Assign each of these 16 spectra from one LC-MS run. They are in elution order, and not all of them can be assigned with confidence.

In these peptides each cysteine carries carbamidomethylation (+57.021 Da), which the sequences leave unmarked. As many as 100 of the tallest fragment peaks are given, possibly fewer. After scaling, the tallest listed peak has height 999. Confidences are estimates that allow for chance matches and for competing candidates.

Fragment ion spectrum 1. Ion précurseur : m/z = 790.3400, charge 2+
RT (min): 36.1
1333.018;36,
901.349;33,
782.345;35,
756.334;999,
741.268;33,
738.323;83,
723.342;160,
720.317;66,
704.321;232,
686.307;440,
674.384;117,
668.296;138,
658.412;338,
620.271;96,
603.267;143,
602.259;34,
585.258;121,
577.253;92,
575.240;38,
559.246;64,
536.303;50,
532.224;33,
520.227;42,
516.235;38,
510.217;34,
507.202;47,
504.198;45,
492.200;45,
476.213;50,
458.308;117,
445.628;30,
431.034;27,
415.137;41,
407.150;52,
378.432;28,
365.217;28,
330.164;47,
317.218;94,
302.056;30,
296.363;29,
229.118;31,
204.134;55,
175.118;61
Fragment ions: no ion series assigned
Possible sequences: unknown

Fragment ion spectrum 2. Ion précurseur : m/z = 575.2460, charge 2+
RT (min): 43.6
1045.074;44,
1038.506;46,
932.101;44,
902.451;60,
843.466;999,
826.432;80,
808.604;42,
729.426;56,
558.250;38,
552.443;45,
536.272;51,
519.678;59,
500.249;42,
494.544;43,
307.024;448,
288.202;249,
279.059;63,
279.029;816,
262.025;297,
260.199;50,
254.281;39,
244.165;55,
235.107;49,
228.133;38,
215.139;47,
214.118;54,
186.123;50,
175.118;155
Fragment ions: no ion series assigned
Possible sequences: no peptide assigned

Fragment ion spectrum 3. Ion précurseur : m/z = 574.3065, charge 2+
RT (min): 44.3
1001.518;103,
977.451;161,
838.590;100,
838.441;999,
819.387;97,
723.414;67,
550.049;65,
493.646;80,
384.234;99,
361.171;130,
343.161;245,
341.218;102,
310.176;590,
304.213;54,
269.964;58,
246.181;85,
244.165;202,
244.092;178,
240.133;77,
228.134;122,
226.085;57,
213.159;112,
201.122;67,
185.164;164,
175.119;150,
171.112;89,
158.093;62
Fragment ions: no ion series assigned
Possible sequences: no peptide assigned

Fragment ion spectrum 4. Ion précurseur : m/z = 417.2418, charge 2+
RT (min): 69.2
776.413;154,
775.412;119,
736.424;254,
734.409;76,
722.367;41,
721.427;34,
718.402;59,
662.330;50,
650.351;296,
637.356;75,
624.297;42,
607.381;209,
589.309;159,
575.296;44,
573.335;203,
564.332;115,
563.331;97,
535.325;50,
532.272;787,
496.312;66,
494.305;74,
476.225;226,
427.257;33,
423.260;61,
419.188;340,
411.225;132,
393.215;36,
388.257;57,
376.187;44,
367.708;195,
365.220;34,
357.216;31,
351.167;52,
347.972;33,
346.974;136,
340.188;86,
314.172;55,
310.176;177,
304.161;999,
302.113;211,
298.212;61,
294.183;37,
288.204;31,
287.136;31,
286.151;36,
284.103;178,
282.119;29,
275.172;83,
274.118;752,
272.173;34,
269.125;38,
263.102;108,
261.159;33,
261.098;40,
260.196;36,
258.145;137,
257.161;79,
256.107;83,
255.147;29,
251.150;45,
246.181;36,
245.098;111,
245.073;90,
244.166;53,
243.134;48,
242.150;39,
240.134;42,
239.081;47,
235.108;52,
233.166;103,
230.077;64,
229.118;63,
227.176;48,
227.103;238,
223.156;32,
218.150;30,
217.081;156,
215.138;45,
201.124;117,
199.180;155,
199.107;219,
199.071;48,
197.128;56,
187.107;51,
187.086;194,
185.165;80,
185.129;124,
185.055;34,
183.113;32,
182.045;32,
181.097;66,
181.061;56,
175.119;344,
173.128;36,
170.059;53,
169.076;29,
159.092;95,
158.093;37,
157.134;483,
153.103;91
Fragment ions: no ion series assigned
Possible sequences: no confident match

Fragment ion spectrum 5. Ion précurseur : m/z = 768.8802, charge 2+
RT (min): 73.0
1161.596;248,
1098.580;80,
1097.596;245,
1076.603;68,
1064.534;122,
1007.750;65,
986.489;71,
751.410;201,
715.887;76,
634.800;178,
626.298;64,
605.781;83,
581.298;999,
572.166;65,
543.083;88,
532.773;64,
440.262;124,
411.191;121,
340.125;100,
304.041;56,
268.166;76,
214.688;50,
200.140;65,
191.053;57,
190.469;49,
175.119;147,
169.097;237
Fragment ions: no ion series assigned
Possible sequences: unassigned

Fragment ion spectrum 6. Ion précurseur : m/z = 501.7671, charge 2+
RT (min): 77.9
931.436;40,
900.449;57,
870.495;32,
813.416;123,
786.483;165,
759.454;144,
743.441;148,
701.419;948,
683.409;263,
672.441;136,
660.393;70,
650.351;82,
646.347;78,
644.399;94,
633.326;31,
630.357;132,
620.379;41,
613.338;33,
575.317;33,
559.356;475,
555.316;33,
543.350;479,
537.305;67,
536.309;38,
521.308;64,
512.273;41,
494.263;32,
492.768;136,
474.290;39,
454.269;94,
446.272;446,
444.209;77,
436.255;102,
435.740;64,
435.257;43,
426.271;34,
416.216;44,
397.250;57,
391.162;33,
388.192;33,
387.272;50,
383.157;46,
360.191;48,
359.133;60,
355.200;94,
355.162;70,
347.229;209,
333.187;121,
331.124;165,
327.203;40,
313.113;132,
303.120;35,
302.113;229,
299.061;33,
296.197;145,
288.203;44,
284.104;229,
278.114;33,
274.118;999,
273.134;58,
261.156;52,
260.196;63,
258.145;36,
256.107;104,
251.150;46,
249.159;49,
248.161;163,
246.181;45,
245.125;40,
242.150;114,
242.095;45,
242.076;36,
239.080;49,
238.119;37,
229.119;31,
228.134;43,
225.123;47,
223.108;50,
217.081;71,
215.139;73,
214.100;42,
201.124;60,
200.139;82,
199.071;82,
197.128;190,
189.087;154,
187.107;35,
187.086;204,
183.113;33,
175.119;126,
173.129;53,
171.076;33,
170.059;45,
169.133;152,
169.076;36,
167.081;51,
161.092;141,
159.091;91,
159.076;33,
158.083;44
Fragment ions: no ion series assigned
Possible sequences: none found

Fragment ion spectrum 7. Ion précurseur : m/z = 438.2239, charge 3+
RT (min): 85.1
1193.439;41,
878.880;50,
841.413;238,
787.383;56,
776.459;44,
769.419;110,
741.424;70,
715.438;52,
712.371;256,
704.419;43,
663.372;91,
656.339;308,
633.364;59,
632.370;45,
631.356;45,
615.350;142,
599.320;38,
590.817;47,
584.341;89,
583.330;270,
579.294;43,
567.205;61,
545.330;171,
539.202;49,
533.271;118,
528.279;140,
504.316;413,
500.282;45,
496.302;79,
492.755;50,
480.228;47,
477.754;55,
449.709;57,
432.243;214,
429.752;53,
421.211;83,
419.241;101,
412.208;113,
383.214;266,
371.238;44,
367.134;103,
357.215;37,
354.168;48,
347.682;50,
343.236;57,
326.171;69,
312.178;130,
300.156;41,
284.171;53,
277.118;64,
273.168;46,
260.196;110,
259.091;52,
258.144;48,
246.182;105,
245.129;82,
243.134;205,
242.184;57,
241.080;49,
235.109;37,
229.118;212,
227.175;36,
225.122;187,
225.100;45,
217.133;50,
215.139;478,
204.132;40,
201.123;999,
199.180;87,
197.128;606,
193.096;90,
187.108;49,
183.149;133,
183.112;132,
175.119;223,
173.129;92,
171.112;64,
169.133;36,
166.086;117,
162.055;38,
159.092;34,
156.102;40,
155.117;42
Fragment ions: no ion series assigned
Possible sequences: unassigned
Seems to contain ions of: RLEEAGLLGEVK (3+), giving y(2) 246.18, y(4) 432.24, b(4) 528.28, y(5) 545.33, b(6) 656.34, y(7) 715.44, b(7) 769.42

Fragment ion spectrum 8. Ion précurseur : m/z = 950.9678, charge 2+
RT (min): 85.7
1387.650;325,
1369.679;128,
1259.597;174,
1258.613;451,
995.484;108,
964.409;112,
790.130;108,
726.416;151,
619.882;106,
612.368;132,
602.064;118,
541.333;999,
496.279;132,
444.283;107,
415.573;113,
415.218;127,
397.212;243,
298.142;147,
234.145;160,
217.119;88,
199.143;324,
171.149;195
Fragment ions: no ion series assigned
Possible sequences: unassigned

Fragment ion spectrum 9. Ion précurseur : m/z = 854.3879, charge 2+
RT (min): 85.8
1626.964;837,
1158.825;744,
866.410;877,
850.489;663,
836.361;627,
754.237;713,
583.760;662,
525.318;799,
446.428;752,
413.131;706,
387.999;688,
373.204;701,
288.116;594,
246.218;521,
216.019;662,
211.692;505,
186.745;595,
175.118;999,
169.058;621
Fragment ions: no ion series assigned
Possible sequences: unidentified

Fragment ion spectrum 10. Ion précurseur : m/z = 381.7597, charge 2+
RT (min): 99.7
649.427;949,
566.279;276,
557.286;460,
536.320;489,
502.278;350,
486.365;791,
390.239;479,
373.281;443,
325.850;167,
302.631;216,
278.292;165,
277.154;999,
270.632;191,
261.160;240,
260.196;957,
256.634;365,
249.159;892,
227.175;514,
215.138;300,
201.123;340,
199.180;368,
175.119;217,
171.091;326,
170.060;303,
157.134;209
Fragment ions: no ion series assigned
Possible sequences: no confident match

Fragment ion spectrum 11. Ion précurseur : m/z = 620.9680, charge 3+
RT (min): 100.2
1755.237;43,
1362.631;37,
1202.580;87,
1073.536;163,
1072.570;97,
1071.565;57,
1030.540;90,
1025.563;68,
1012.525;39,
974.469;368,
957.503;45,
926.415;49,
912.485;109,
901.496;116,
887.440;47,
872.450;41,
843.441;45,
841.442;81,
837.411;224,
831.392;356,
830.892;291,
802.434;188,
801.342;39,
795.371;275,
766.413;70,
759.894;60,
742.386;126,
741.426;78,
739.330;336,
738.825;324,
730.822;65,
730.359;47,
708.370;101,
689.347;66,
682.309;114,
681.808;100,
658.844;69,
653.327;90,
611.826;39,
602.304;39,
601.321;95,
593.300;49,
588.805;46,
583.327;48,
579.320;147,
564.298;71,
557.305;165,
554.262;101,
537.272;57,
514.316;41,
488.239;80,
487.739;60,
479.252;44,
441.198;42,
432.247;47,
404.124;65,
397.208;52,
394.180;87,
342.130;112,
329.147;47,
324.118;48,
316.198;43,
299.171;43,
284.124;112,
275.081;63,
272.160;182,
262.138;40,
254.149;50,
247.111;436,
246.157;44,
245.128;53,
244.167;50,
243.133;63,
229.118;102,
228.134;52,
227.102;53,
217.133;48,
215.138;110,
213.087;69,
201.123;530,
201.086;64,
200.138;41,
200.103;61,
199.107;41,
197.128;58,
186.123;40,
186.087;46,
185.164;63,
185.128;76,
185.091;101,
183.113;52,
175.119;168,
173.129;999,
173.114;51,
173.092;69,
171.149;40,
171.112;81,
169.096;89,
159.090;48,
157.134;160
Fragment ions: no ion series assigned
Possible sequences: unassigned

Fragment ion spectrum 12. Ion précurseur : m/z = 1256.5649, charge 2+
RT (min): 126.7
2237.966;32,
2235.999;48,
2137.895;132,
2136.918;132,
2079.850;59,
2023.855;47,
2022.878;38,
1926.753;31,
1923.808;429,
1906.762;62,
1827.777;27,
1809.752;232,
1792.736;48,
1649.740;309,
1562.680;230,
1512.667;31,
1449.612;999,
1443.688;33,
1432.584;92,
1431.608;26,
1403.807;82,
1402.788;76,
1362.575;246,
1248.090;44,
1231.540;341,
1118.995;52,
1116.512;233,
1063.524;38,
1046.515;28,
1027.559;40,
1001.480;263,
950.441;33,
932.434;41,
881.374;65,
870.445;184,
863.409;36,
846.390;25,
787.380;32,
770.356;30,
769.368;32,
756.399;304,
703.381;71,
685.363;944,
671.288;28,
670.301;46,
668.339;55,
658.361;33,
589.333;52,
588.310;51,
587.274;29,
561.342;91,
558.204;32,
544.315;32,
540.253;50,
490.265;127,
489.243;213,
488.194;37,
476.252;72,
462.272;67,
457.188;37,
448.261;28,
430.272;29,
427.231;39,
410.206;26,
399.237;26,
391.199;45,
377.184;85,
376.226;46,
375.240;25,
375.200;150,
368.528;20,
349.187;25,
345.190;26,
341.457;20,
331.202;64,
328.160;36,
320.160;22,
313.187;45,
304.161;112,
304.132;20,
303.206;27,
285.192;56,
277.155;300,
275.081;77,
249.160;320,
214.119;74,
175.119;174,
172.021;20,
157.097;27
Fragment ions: no ion series assigned
Possible sequences: not identified

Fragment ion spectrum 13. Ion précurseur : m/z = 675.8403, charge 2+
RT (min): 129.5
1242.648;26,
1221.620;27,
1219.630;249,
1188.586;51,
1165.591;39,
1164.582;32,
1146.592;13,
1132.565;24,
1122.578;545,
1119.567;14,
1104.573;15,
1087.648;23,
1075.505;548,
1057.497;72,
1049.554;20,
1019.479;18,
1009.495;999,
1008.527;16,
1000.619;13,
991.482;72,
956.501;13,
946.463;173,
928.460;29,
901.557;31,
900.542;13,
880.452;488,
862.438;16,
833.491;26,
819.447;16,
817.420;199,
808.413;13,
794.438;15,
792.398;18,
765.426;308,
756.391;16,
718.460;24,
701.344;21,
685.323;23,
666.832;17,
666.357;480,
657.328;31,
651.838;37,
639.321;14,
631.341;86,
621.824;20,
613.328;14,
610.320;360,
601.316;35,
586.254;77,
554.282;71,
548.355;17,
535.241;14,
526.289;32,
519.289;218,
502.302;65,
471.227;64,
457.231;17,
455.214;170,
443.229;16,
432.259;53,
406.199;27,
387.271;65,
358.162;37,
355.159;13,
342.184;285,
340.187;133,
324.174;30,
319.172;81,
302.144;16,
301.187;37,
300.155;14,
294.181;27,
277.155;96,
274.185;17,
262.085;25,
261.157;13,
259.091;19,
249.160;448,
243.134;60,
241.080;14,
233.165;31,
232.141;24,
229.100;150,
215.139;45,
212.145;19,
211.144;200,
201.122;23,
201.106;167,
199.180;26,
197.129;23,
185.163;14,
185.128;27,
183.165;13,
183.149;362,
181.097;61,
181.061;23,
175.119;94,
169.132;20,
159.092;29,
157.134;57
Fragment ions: no ion series assigned
Possible sequences: none found
Seems to contain ions of: YIEEWEDLVR (2+), giving y(1) 175.12, b(2) 277.16, y(3) 387.27, b(3) 406.20, y(4) 502.30, b(4) 535.24, y(5) 631.34, y(6) 817.42, y(7) 946.46, y(8) 1075.51, y(9) 1188.59

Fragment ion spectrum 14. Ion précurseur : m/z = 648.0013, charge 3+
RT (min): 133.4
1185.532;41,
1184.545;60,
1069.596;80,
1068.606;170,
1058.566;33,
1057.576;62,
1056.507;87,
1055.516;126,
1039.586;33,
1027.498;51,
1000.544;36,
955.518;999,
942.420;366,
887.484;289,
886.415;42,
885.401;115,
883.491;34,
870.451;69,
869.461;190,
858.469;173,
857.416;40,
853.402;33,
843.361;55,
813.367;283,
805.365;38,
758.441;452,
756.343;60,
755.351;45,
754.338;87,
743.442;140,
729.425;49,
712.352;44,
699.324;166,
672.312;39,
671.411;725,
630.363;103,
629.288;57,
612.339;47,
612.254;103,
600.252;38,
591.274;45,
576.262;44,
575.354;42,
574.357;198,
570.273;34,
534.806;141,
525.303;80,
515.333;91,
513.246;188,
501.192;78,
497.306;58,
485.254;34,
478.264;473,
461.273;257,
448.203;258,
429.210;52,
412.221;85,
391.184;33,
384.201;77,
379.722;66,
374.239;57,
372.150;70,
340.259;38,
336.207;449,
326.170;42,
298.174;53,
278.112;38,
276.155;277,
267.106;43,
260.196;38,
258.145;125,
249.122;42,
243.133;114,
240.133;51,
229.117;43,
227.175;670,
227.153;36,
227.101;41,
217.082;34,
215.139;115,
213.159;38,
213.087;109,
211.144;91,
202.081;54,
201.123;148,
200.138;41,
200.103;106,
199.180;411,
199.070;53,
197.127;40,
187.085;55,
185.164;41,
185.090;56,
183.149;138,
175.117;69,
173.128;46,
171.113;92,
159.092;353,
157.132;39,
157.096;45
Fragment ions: no ion series assigned
Possible sequences: unassigned

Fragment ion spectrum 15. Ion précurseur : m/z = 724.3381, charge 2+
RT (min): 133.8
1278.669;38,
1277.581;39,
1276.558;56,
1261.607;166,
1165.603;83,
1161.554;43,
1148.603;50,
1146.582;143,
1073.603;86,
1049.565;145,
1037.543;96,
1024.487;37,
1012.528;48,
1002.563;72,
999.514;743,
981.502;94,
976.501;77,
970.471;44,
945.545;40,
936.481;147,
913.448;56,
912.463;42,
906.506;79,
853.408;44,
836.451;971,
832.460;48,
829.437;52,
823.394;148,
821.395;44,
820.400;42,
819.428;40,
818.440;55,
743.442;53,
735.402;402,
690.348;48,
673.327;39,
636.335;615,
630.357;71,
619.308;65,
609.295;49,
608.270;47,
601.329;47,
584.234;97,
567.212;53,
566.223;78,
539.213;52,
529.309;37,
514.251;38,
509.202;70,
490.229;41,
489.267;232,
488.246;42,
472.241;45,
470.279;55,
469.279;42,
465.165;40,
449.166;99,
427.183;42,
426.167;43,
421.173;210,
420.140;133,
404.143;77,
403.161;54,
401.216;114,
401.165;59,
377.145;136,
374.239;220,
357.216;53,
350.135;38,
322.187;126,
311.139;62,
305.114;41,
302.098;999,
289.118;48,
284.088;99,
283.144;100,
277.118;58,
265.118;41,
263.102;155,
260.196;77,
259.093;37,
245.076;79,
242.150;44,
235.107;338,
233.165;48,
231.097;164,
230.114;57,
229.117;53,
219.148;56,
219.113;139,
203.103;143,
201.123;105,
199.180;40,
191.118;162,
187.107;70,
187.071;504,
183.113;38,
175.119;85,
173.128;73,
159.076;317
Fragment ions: no ion series assigned
Possible sequences: no reliable match

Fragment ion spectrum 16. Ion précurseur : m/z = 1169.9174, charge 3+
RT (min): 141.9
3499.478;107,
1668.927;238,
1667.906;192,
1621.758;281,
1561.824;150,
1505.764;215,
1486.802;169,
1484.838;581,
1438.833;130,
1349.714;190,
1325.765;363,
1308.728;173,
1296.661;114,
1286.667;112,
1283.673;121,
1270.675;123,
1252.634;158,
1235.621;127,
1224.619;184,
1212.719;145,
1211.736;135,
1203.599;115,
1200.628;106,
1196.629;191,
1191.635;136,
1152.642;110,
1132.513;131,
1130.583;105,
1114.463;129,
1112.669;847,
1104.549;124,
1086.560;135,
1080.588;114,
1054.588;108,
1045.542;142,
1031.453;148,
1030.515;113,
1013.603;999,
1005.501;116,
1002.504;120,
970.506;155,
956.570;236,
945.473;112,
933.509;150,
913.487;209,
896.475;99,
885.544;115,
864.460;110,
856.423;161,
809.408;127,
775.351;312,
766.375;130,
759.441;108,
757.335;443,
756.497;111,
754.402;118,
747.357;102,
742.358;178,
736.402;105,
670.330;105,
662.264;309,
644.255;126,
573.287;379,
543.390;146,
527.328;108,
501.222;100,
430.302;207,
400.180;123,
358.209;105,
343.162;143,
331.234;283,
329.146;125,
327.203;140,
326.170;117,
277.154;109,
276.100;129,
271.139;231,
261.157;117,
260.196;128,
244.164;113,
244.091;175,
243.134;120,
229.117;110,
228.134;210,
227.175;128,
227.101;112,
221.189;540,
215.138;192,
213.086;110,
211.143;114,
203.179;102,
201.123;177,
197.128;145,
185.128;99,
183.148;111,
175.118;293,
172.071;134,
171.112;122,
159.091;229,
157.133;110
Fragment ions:
260.20  y(2)
331.23  y(3)
430.30  y(4)
543.39  y(5)
756.50  y(7)
885.54  y(8)
956.57  y(9)
1013.60  y(10)
1112.67  y(11)
1211.74  y(12)
1325.77  y(13)
662.26  b(7)
775.35  b(8)
1252.63  y(24)-NH3²⁺
329.15  b(4)-H2O
400.18  b(5)-H2O
644.26  b(7)-H2O
757.34  b(8)-H2O
747.36  a(8)
228.13  int. VGA
326.17  int. DLP
327.20  int. LNV
343.16  int. ENV
Possible sequences:
  SSATAEDLPDASFAGQQETYLNVVGAENVLVAIK (90%)
Chemical formula: C153H243N39O55
Cleavages seen: 13 of 33
Source protein: Phosphoenolpyruvate synthase (ppsA, O67899)

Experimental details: Species sampled: Aquifex aeolicus. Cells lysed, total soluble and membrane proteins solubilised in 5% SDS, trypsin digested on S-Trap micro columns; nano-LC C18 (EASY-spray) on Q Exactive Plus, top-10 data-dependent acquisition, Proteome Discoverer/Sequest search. Recorded for this sample: strain: VF5; material: cells; medium: SME mineral medium with thiosulfate under H2/CO2; time: late exponential phase; extract: total protein extract (5% SDS), S-Trap digestion. Protein cleavage by trypsin. Precursor fragmentation: HCD.